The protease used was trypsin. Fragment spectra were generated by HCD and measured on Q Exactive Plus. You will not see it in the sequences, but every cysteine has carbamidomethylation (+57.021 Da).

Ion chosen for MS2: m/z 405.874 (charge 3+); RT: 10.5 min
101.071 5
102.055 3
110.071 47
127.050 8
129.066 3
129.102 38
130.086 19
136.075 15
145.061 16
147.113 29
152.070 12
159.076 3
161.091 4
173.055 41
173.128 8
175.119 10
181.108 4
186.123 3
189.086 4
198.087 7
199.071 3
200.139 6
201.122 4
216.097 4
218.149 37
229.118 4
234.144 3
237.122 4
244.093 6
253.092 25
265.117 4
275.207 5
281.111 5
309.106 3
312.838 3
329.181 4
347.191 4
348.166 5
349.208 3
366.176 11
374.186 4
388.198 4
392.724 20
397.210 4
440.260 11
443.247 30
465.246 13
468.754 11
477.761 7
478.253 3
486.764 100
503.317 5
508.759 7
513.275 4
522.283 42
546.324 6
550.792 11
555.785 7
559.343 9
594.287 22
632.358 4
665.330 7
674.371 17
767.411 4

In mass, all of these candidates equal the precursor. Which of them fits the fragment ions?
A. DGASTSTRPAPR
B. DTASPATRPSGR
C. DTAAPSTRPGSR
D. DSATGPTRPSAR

Option A.

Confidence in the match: near certain
Peak annotations: y9++ 486.764, y10++ 522.283, b2 173.055, y8++ 443.247, y7++ 392.724, a2 145.061, y4 440.260, y11++ 550.792, y1 175.119, y9-H2O++ 477.761, b3 244.093, GA-CO internal 101.071, y10-H2O++ 513.275, a3 216.097, y7-NH3 767.411, ST internal 189.086, ST-CO internal 161.091, GA internal 129.066, y9-NH3++ 478.253, y6++ 349.208, AS internal 159.076